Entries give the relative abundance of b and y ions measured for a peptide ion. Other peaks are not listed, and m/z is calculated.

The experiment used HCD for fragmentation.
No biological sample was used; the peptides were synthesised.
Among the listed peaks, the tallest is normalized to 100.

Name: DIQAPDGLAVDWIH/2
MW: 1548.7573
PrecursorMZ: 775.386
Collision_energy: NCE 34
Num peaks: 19
156.077 67 y1
229.118 65 b2
269.161 19 y2
357.177 100 b3
428.214 22 b4
455.240 25 y3
561.783 12 y10++
570.267 28 y4
597.301 4 y11++
669.336 19 y5
697.315 1 b7
740.373 22 y6
853.457 3 y7
881.436 1 b9
910.478 14 y8
1025.505 7 y9
1122.558 46 y10
1193.595 11 y11
1321.654 1 y12

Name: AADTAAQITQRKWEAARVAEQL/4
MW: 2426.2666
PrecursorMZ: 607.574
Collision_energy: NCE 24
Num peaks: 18
132.102 26 y1
143.081 27 b2
258.108 8 b3
260.160 2 y2
359.156 7 b4
430.193 2 b5
564.294 3 b11++
666.701 9 y17+++
680.364 7 b19+++
690.380 17 y18+++
715.410 2 y6
721.381 3 b13++
723.378 13 b20+++
724.062 25 y19+++
762.405 100 y20+++
766.065 41 b21+++
786.084 20 y21+++
999.548 3 y17++

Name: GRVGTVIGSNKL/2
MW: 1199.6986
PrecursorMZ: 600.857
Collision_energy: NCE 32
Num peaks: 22
132.102 3 y1
214.130 8 b2
260.197 32 y2
313.198 2 b3
370.220 4 b4
374.240 9 y3
414.240 2 b9++
461.272 5 y4
471.262 9 b10++
471.267 9 b5
518.293 23 y5
535.309 9 b11++
570.336 57 b6
631.377 10 y6
683.420 92 b7
730.446 3 y7
740.441 48 b8
827.473 52 b9
888.515 5 y9
941.516 100 b10
987.583 4 y10
1069.611 3 b11

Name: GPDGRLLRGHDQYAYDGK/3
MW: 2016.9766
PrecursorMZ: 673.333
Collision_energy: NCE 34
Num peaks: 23
147.113 29 y1
155.081 4 b2
204.134 100 y2
270.108 4 b3
319.161 23 y3
433.254 4 b8++
461.764 2 b9++
482.225 10 y4
483.231 7 b5
530.294 8 b10++
553.262 5 y5
587.807 80 b11++
651.837 29 b12++
709.399 2 b7
716.325 5 y6
733.368 19 b13++
768.384 3 y13++
768.887 39 b14++
844.384 3 y7
850.419 15 b15++
865.500 3 b8
907.932 97 b16++
936.443 16 b17++

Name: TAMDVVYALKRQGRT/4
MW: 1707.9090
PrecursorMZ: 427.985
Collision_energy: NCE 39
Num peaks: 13
120.066 15 y1
173.092 60 b2
304.133 5 b3
333.188 6 y3
373.225 9 y6++
419.159 27 b4
429.767 16 y7++
461.247 14 y4
465.286 59 y8++
546.817 100 y9++
596.352 65 y10++
645.886 26 y11++
703.399 58 y12++

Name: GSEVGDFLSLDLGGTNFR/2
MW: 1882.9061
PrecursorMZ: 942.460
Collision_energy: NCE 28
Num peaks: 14
175.119 15 y1
274.103 21 b3
373.172 16 b4
436.230 12 y3
594.299 16 y5
651.321 43 y6
764.405 28 y7
805.373 15 b8
879.432 48 y8
992.516 41 y9
1079.548 100 y10
1192.632 60 y11
1339.700 24 y12
1511.749 48 y14

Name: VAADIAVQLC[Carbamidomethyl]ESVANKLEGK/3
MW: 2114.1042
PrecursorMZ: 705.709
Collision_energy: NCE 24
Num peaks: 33
147.113 1 y1
171.113 63 b2
204.134 6 y2
242.150 13 b3
333.177 3 y3
357.177 22 b4
380.222 1 y7++
429.756 1 y8++
446.261 2 y4
470.261 15 b5
473.272 1 y9++
537.793 1 y10++
541.298 9 b6
574.356 1 y5
617.808 4 y11++
640.366 3 b7
674.350 8 y12++
688.399 1 y6
738.380 21 y13++
759.436 3 y7
768.425 1 b8
787.914 37 y14++
823.433 79 y15++
879.975 28 y16++
881.509 1 b9
937.488 37 y17++
945.536 2 y9
973.007 100 y18++
1008.525 31 y19++
1074.579 1 y10
1234.610 3 y11
1347.694 2 y12
1475.752 1 y13

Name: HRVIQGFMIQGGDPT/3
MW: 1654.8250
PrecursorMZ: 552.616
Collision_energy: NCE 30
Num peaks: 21
120.066 5 y1
217.118 100 y2
294.167 3 b2
317.693 3 b5++
332.145 3 y3
346.204 4 b6++
393.236 2 b3
419.738 27 b7++
446.188 1 y5
485.258 37 b8++
506.320 6 b4
541.800 16 b9++
574.247 1 y6
605.829 14 b10++
634.378 9 b5
662.851 3 b12++
691.400 5 b6
720.364 19 b13++
838.468 15 b7
969.509 19 b8
1082.593 12 b9